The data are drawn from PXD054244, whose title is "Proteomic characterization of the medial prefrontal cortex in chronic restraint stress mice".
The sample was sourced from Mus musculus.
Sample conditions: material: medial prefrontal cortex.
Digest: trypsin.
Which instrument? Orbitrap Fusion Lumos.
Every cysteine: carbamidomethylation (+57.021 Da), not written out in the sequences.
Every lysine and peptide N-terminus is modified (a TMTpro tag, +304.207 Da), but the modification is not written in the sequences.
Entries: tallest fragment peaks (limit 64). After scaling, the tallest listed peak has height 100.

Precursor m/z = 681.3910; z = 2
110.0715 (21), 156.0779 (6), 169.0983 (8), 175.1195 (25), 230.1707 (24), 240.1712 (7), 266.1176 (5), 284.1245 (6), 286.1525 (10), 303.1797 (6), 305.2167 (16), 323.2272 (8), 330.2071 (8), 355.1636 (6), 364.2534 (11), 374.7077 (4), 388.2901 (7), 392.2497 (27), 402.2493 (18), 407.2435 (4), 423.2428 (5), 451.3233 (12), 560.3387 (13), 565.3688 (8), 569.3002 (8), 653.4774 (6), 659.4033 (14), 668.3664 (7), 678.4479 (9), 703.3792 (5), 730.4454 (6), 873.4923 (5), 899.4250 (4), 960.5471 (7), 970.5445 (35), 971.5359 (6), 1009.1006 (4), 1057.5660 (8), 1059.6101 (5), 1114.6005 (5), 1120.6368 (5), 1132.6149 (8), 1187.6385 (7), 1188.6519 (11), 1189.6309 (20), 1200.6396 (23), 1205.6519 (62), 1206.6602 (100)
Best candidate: SPAVATEVQR
ID confidence: high
Modified residues: only the fixed ones
Chemical formula: C52[13C]7H101N15[15N]2O19
Calculated monoisotopic mass: 1360.7635 Da
Mass error: +2.9 ppm
Bonds covered: 8 of 9
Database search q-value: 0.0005
Fragment assignments:
110.0715 21 none
156.0779 6 none
169.0983 8 none
175.1195 25 y(1)+
230.1707 24 none
240.1712 7 none
266.1176 5 none
284.1245 6 none
286.1525 10 y(2)-NH3+
303.1797 6 y(2)+
305.2167 16 tag ion
323.2272 8 none
330.2071 8 none
355.1636 6 none
364.2534 11 a(1)+
374.7077 4 none
388.2901 7 none
392.2497 27 b(1)+
402.2493 18 y(3)+
407.2435 4 none
423.2428 5 none
451.3233 12 none
560.3387 13 b(3)+
565.3688 8 none
569.3002 8 internal-PAVATE
653.4774 6 none
659.4033 14 b(4)+
668.3664 7 none
678.4479 9 none
703.3792 5 y(6)+
730.4454 6 b(5)+
873.4923 5 y(8)+
899.4250 4 none
960.5471 7 b(7)+
970.5445 35 y(9)+
971.5359 6 none
1009.1006 4 none
1057.5660 8 none
1059.6101 5 b(8)+
1114.6005 5 none
1120.6368 5 none
1132.6149 8 none
1187.6385 7 none
1188.6519 11 none
1189.6309 20 none
1200.6396 23 none
1205.6519 62 none
1206.6602 100 none